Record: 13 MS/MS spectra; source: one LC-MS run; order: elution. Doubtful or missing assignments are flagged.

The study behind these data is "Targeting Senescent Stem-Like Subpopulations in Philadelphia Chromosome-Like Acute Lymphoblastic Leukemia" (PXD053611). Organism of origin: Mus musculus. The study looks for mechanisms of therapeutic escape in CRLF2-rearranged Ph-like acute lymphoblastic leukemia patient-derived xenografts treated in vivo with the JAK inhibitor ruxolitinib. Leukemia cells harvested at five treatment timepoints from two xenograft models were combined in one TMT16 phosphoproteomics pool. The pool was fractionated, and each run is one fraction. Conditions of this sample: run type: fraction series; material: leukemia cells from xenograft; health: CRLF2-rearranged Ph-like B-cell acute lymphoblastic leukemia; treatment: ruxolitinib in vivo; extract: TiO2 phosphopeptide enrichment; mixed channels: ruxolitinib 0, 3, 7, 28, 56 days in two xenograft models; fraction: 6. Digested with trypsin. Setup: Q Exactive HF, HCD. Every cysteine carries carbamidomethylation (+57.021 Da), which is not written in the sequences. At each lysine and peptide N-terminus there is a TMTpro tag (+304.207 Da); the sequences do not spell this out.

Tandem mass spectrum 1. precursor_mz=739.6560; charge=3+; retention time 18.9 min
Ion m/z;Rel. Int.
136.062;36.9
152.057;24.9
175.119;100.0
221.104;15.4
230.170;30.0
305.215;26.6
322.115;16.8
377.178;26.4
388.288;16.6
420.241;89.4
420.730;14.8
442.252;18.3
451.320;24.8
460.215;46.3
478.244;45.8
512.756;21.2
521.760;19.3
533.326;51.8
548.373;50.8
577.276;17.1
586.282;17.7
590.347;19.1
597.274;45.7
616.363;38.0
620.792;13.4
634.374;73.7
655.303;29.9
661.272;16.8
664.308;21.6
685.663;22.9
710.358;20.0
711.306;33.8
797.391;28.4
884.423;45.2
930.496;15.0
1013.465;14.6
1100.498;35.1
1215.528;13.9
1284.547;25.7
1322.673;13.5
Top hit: DLTHS(+79.97)DSESSLHM(+15.99)SDR
Confidence: 0.98
Peak identities: 175.119 y1+ +R | 377.178 y3+ +SD | 661.272 y5+ +HM(+15.99) | 420.241 b1+ +D | 533.326 b2+ +L | 634.374 b3+ +T | 460.215 y4-CH4SO+ | 597.274 y5-CH4SO+ | 710.358 y6-CH4SO+ | 797.391 y7-CH4SO+ | 884.423 y8-CH4SO+ | 1013.465 y9-CH4SO+ | 1100.498 y10-CH4SO+ | 1215.528 y11-CH4SO+ | 616.363 b3-H2O+ | 420.730 b5-H3PO4++ | 478.244 b6-H3PO4++ | 521.760 b7-H3PO4++ | 586.282 b8-H3PO4++ | 305.215 tag ion

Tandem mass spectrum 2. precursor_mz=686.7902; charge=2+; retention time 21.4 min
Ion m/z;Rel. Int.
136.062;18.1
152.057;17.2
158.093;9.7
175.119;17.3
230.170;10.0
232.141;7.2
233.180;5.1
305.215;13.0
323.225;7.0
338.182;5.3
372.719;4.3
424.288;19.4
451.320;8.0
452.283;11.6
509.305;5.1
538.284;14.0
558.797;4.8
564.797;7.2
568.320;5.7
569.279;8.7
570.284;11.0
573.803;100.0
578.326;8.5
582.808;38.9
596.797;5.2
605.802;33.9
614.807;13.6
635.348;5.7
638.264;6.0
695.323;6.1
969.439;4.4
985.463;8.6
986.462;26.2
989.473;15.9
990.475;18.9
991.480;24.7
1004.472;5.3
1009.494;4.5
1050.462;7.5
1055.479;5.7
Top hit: FGS(+79.97)GM(+15.99)NM(+15.99)GR
Confidence: 0.99
Peak identities: 175.119 y1+ +R | 232.141 y2+ +G | 452.283 b1+ +F | 509.305 b2+ +G | 158.093 y1-NH3+ | 578.326 b3-H3PO4+ | 635.348 b4-H3PO4+ | 424.288 a1+ | 305.215 tag ion

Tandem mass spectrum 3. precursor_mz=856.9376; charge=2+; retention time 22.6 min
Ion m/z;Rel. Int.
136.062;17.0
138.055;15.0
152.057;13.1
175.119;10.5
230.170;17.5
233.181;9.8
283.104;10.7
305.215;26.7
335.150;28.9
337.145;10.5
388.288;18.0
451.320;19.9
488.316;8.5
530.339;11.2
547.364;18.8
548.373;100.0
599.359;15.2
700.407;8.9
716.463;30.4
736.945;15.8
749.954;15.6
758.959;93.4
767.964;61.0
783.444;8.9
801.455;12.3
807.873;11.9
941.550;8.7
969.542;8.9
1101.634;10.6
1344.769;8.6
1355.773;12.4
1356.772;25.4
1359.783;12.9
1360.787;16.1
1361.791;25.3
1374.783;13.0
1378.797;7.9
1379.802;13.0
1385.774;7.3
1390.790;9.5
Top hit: S(+79.97)RSTT(+79.97)PAPK
Confidence: 0.35
Next best: S(+79.97)RS(+79.97)TTPAPK 0.25; S(+79.97)RST(+79.97)TPAPK 0.15; SRS(+79.97)TT(+79.97)PAPK 0.10
The site of the modification is ambiguous.
Peak identities, taking the likeliest candidate: 451.320 y1+ +K | 548.373 y2+ +P | 716.463 y4+ +PA | 530.339 b2-H3PO4+ | 305.215 tag ion

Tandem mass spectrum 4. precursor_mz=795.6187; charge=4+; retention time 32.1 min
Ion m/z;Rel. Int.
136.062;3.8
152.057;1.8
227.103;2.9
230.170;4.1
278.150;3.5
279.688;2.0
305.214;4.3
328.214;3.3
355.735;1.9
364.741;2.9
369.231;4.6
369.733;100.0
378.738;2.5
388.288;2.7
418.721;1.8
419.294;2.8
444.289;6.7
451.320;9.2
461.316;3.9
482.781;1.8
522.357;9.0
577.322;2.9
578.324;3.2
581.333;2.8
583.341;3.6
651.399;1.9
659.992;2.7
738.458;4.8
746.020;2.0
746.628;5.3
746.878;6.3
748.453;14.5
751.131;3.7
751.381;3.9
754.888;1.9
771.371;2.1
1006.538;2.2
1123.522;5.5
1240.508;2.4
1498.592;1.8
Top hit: RPPT(+79.97)PEAQSEEERS(+79.97)DEEPEAK
Confidence: 0.90
Next best: RPPT(+79.97)PEAQS(+79.97)EEERSDEEPEAK 0.10
The site of the modification is ambiguous.
Peak identities, taking the likeliest candidate: 451.320 y1+ +K | 522.357 y2+ +A | 651.399 y3+ +E | 748.453 y4+ +P | 1006.538 y6+ +EE | 461.316 b1+ +R | 279.688 b2++ +P | 328.214 b3++ +P | 418.721 b4++ +T(+79.97) | 1123.522 y17-H3PO4++ | 738.458 b4-H3PO4+ | 369.733 b4-H3PO4++ | 482.781 b6-H3PO4++ | 754.888 b11-H3PO4++ | 227.103 internal-PE | 305.214 tag ion

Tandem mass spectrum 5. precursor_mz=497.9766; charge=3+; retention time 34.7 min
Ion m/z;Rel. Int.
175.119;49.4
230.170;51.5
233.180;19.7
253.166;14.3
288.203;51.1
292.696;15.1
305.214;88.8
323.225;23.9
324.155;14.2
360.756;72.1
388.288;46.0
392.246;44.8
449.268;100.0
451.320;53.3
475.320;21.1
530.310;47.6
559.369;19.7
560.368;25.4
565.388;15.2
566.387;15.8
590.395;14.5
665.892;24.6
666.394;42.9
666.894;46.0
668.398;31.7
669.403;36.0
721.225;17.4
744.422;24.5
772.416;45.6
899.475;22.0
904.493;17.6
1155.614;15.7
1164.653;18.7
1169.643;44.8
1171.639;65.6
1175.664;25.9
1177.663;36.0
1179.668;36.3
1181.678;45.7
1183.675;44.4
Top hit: SGPPELRK
Confidence: 0.98
Peak identities: 451.320 y1+ +K | 360.756 y3++ +LR | 392.246 b1+ +S | 449.268 b2+ +G | 772.416 b5+ +PPE | 590.395 y2-NH3+ | 744.422 a5+ | 324.155 internal-PPE | 305.214 tag ion

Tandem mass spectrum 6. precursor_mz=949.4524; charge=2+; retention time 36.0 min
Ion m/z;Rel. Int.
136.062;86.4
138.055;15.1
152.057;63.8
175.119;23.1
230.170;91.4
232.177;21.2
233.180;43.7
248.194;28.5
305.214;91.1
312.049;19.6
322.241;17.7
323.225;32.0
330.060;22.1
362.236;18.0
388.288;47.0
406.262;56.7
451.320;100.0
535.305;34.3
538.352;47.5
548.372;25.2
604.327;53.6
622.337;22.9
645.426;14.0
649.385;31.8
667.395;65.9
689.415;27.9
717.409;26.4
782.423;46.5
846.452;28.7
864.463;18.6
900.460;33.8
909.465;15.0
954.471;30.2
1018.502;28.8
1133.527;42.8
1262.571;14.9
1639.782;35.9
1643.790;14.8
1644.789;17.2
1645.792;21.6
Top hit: TES(+79.97)LEGDDESK
Confidence: 0.99
Peak identities: 451.320 y1+ +K | 538.352 y2+ +S | 667.395 y3+ +E | 782.423 y4+ +D | 954.471 y6+ +GD | 406.262 b1+ +T | 535.305 b2+ +E | 649.385 y3-H2O+ | 604.327 b3-H3PO4+ | 717.409 b4-H3PO4+ | 846.452 b5-H3PO4+ | 1018.502 b7-H3PO4+ | 1133.527 b8-H3PO4+ | 1262.571 b9-H3PO4+ | 900.460 p-H3PO4++ | 305.214 tag ion

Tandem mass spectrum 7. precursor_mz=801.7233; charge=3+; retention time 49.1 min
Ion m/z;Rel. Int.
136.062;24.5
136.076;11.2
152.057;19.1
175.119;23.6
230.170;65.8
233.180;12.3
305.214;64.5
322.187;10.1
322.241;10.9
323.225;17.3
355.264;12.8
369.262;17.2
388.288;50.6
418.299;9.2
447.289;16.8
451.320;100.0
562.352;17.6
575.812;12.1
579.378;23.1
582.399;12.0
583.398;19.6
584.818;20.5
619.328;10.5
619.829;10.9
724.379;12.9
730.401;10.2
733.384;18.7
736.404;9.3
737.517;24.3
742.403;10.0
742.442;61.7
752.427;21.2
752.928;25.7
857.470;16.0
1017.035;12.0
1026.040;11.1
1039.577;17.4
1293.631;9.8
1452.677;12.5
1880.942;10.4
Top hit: KSS(+79.97)CDS(+79.97)LDYQK
Confidence: 0.80
Next best: KS(+79.97)SCDS(+79.97)LDYQK 0.20
The site of the modification is ambiguous.
Peak identities, taking the likeliest candidate: 451.320 y1+ +K | 579.378 y2+ +Q | 742.442 y3+ +Y | 857.470 y4+ +D | 737.517 b1+ +K | 369.262 b1++ | 562.352 y2-NH3+ | 1039.577 y6-H3PO4+ | 447.289 b3-H3PO4++ | 584.818 b5-H3PO4++ | 136.076 immonium Y | 305.214 tag ion

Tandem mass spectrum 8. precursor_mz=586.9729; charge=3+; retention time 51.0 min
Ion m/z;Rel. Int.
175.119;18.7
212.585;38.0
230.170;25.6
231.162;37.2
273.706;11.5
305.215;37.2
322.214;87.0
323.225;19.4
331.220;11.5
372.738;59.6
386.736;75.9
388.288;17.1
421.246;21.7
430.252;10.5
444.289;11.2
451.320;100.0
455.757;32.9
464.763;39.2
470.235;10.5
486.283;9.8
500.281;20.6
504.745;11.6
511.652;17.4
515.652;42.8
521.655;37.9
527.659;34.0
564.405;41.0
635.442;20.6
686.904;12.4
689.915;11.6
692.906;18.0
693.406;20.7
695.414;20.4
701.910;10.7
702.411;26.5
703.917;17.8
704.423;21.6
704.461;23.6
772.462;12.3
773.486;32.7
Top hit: RLS(+79.97)ESS(+79.97)ALK
Confidence: 0.80
Next best: RLS(+79.97)ES(+79.97)SALK 0.15
The site of the modification is ambiguous.
Peak identities, taking the likeliest candidate: 451.320 y1+ +K | 564.405 y2+ +L | 635.442 y3+ +A | 231.162 b1++ +R | 704.461 y4-H3PO4+ | 322.214 b3-H3PO4++ | 772.462 b4-H3PO4+ | 386.736 b4-H3PO4++ | 430.252 b5-H3PO4++ | 470.235 b5-H2O++ | 305.215 tag ion

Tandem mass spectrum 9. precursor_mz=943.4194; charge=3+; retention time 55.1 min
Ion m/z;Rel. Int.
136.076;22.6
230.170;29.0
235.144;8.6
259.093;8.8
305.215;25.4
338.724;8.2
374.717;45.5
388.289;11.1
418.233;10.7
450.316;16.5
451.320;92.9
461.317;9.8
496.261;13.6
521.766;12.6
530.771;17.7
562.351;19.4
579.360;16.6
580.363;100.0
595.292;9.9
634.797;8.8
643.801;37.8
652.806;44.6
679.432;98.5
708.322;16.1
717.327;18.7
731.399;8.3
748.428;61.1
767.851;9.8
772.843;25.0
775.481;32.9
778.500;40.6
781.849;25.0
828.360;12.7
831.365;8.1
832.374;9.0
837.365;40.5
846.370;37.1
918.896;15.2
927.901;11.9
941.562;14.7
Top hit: RTADSSS(+79.97)S(+79.97)EDEEEYVVEK
Confidence: 0.65
Next best: RTADSS(+79.97)SS(+79.97)EDEEEYVVEK 0.25
The site of the modification is ambiguous.
Peak identities, taking the likeliest candidate: 451.320 y1+ +K | 580.363 y2+ +E | 679.432 y3+ +V | 778.500 y4+ +V | 941.562 y5+ +Y | 461.317 b1+ +R | 748.428 b4+ +TAD | 374.717 b4++ | 418.233 b5++ +S | 562.351 y2-H2O+ | 731.399 b4-NH3+ | 496.261 b7-H3PO4++ | 259.093 internal-EE | 136.076 immonium Y | 305.215 tag ion

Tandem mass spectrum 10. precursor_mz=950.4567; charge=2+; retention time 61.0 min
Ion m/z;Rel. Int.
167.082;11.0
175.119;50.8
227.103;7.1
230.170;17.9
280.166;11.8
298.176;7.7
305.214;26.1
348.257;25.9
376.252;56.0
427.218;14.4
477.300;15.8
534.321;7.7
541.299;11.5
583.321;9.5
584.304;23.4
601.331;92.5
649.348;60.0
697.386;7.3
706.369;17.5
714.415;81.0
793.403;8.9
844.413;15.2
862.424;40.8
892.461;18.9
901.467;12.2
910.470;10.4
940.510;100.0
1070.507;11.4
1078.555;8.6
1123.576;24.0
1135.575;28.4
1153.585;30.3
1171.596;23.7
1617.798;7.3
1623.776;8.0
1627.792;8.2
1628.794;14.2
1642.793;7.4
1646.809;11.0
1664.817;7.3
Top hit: ATGDGSS(+79.97)PELPSLER
Confidence: 0.98
Peak identities: 175.119 y1+ +R | 601.331 y5+ | 714.415 y6+ +L | 940.510 y8+ +PE | 376.252 b1+ +A | 477.300 b2+ +T | 534.321 b3+ +G | 649.348 b4+ +D | 706.369 b5+ +G | 793.403 b6+ +S | 583.321 y5-H2O+ | 584.304 y5-NH3+ | 697.386 y6-NH3+ | 1153.585 y11-H3PO4+ | 862.424 b7-H3PO4+ | 348.257 a1+ | 901.467 p-H3PO4++ | 227.103 internal-PE | 280.166 internal-LPS-H2O | 298.176 internal-LPS | 427.218 internal-ELPS | 305.214 tag ion

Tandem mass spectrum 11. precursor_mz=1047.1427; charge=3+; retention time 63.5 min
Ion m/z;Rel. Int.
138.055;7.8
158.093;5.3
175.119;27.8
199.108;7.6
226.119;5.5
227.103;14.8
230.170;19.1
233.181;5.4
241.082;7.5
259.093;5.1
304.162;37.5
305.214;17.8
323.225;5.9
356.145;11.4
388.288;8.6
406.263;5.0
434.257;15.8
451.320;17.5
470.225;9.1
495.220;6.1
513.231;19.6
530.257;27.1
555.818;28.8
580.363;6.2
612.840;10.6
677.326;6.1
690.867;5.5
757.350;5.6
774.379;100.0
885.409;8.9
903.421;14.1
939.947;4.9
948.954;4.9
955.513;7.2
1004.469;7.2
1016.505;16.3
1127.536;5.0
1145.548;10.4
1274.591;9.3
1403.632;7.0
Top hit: EKEDNSS(+79.97)EEEEEIEPFPEER
Confidence: 0.65
Next best: EKEDNS(+79.97)SEEEEEIEPFPEER 0.30
The site of the modification is ambiguous.
Peak identities, taking the likeliest candidate: 175.119 y1+ +R | 304.162 y2+ +E | 530.257 y4+ +PE | 677.326 y5+ +F | 774.379 y6+ +P | 903.421 y7+ +E | 1016.505 y8+ +I | 1145.548 y9+ +E | 1274.591 y10+ +E | 1403.632 y11+ +E | 434.257 b1+ +E | 555.818 b4++ +KED | 612.840 b5++ +N | 158.093 y1-NH3+ | 513.231 y4-NH3+ | 757.350 y6-NH3+ | 885.409 y7-H2O+ | 1127.536 y9-H2O+ | 690.867 b7-H3PO4++ | 948.954 b11-H3PO4++ | 406.263 a1+ | 199.108 internal-EP-CO | 227.103 internal-EP | 241.082 internal-EE-H2O | 259.093 internal-EE | 356.145 internal-PEE | 305.214 tag ion

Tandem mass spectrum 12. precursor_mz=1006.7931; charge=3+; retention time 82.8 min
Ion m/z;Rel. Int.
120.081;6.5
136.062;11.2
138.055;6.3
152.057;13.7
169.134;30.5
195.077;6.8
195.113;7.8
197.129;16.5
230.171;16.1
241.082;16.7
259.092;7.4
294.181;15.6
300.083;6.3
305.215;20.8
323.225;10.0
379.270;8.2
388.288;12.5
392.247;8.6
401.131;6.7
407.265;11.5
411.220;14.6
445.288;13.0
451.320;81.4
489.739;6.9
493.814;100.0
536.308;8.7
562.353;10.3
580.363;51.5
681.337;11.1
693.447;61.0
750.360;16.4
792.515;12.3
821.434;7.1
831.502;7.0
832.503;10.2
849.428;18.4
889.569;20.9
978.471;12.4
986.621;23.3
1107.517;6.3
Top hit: SSSDS(+79.97)VEEETVDSDT(+79.97)PPVLEK
Confidence: 0.35
Next best: SSSDS(+79.97)VEEETVDS(+79.97)DTPPVLEK 0.30; SSSDS(+79.97)VEEET(+79.97)VDSDTPPVLEK 0.30
The site of the modification is ambiguous.
Peak identities, taking the likeliest candidate: 451.320 y1+ +K | 580.363 y2+ +E | 693.447 y3+ +L | 792.515 y4+ +V | 889.569 y5+ +P | 445.288 y5++ | 986.621 y6+ +P | 493.814 y6++ | 392.247 b1+ +S | 681.337 b4+ +SSD | 562.353 y2-H2O+ | 750.360 b5-H3PO4+ | 849.428 b6-H3PO4+ | 978.471 b7-H3PO4+ | 1107.517 b8-H3PO4+ | 169.134 internal-PV-CO | 195.113 internal-PP | 197.129 internal-PV | 241.082 internal-EE-H2O | 259.092 internal-EE | 294.181 internal-PPV | 407.265 internal-PPVL | 536.308 internal-PPVLE | 305.215 tag ion

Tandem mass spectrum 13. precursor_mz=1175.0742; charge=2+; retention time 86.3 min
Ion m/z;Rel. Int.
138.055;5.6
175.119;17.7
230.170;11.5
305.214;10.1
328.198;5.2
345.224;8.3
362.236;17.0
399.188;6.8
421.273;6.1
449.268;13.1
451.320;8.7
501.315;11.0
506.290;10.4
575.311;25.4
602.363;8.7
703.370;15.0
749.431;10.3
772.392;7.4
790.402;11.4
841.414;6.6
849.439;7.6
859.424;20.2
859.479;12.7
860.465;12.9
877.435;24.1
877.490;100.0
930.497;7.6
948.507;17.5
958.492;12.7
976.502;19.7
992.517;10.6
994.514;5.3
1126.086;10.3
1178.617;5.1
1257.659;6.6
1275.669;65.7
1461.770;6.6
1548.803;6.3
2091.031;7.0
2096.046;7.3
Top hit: GSGS(+79.97)QSSVPSVDQFTGVGIR
Confidence: 0.98
Peak identities: 175.119 y1+ +R | 345.224 y3+ +GI | 501.315 y5+ +GV | 602.363 y6+ +T | 749.431 y7+ +F | 877.490 y8+ +Q | 992.517 y9+ +D | 1178.617 y11+ +SV | 1275.669 y12+ +P | 1461.770 y14+ +SV | 1548.803 y15+ +S | 362.236 b1+ +G | 449.268 b2+ +S | 506.290 b3+ +G | 328.198 y3-NH3+ | 859.479 y8-H2O+ | 860.465 y8-NH3+ | 1257.659 y12-H2O+ | 575.311 b4-H3PO4+ | 703.370 b5-H3PO4+ | 790.402 b6-H3PO4+ | 877.435 b7-H3PO4+ | 976.502 b8-H3PO4+ | 421.273 a2+ | 1126.086 p-H3PO4++ | 399.188 internal-PSVD | 305.214 tag ion